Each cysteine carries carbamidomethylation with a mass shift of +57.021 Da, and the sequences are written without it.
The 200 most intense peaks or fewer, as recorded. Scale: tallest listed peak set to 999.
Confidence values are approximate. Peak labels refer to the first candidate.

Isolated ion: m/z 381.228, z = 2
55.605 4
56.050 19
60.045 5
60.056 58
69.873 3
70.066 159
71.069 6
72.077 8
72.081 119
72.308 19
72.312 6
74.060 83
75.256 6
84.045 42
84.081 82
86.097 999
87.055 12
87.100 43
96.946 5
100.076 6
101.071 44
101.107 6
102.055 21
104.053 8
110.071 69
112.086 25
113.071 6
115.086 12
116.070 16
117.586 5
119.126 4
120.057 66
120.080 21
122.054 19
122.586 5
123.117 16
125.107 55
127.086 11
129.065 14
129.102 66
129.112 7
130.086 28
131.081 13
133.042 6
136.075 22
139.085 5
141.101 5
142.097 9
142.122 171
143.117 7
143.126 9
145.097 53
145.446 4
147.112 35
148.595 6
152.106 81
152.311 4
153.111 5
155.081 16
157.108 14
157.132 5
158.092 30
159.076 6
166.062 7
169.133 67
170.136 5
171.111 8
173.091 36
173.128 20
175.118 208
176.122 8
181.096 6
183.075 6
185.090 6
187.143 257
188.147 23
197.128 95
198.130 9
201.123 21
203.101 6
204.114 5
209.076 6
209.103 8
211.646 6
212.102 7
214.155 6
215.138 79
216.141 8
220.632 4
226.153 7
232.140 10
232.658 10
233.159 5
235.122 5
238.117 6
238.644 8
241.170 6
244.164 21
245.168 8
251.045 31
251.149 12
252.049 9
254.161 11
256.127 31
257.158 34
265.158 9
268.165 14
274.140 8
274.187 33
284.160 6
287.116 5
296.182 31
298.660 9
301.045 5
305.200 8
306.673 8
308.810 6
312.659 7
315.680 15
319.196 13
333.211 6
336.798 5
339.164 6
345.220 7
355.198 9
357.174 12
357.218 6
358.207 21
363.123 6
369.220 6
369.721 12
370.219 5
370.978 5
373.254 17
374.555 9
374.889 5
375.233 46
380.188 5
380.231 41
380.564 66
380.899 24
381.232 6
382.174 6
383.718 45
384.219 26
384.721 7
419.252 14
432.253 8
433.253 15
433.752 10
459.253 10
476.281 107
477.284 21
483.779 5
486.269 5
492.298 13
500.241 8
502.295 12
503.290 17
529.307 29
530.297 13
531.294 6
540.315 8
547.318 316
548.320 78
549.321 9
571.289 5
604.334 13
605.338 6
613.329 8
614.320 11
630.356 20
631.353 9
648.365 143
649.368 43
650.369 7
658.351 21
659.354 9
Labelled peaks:
m/z 175.118: y1 +R
m/z 274.187: y2 +V
m/z 375.233: y3 +T
m/z 476.281: y4 +T
m/z 238.644: y4 2+
m/z 547.318: y5 +A
m/z 648.365: y6 +T
m/z 215.138: b2 +LT
m/z 157.108: y1-H2O
m/z 158.092: y1-NH3
m/z 257.158: y2-NH3
m/z 358.207: y3-NH3
m/z 459.253: y4-NH3
m/z 529.307: y5-H2O
m/z 265.158: y5-H2O 2+
m/z 630.356: y6-H2O
m/z 315.680: y6-H2O 2+
m/z 197.128: b2-H2O
m/z 268.165: b3-H2O
m/z 187.143: a2
m/z 145.097: internal TA-CO
m/z 155.081: internal TA-H2O
m/z 173.091: internal TA
m/z 173.128: internal TV-CO
m/z 185.090: internal TT-H2O
m/z 201.123: internal TV
m/z 203.101: internal TT
m/z 256.127: internal TAT-H2O
m/z 274.140: internal TAT
m/z 72.081: immonium V
m/z 74.060: immonium T
m/z 86.097: immonium L/I
m/z 112.086: immonium R-NH3
m/z 129.112: immonium R
m/z 87.100: immonium L/I iso1
m/z 176.122: y1 iso1
m/z 188.147: a2 iso1
m/z 198.130: b2-H2O iso1
m/z 216.141: b2 iso1
m/z 477.284: y4 iso1
m/z 548.320: y5 iso1
m/z 549.321: y5 iso2
m/z 631.353: y6-H2O iso1
m/z 649.368: y6 iso1
m/z 650.369: y6 iso2
Interpretation: LTATTVR
ID confidence: 99%
Molecular formula: C32H60N10O11 | Theoretical neutral mass: 760.4443 Da | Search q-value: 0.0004 | From protein: Aspartate-semialdehyde dehydrogenase (asd, A0A0K2G9M1) | Protein positions: 235-241 | Observed mass: 760.441 Da | Order not fixed by the main ion series: none

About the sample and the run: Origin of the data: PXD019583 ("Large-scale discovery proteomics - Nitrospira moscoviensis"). Source species: Nitrospira moscoviensis. Enzyme used for proteolysis: trypsin. Spectra were acquired on Q Exactive.